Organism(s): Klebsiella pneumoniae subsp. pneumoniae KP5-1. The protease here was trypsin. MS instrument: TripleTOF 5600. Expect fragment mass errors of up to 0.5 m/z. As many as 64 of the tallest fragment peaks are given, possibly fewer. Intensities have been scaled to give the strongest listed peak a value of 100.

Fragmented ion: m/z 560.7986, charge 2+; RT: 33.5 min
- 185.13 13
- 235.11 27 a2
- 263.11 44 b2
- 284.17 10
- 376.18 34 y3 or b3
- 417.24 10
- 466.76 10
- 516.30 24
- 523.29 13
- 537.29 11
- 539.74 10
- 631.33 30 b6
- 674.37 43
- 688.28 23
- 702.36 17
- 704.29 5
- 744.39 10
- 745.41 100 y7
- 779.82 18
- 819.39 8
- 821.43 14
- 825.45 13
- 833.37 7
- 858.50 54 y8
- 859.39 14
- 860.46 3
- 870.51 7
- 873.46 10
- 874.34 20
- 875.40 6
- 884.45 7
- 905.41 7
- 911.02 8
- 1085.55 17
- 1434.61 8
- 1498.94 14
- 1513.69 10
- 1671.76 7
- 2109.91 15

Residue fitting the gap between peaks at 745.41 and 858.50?
Subtraction gives 113.09, which matches the residue mass of leucine or isoleucine (L/I) (113.08).

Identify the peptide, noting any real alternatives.
1) YVLVVGNNDK - 85%
2) DFIADSILAR - 5%
More than one peptide fits the precursor and some of the fragments.